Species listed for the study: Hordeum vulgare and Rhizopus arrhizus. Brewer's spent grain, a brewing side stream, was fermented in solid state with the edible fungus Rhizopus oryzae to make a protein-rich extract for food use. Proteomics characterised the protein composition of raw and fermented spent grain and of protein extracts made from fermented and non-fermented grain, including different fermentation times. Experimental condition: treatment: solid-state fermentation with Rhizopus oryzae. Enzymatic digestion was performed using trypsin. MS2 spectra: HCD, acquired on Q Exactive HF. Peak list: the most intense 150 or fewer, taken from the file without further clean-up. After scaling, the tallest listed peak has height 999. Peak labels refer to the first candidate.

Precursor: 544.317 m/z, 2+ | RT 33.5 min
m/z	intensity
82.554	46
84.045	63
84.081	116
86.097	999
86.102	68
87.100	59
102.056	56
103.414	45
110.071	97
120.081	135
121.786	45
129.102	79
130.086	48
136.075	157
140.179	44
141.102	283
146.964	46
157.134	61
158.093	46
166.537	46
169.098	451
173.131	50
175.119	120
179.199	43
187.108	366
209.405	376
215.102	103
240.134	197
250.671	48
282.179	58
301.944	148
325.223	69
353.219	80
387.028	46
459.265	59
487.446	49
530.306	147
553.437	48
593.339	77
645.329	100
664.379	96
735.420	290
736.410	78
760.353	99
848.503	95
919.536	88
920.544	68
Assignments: [(86.097, "imm L/I"), (169.098, "b2"), (735.420, "y7"), (141.102, "a2"), (240.134, "b3"), (136.075, "imm Y"), (175.119, "y1"), (664.379, "y6"), (848.503, "y8"), (919.536, "y9"), (353.219, "b4"), (593.339, "y5"), (325.223, "a4"), (920.544, "y9 iso1"), (87.100, "imm L/I iso1"), (282.179, "internal-PAI"), (158.093, "y1-NH3")]
Candidate sequences:
* APAIAAAAYLR (99%)
Elemental formula: C50H82N14O13
Calculated monoisotopic mass: 1086.6186 Da
Explained intensity: 54%
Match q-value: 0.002
Neutral mass: 1086.619 Da
Order taken from the database: A1-P2, A7-L10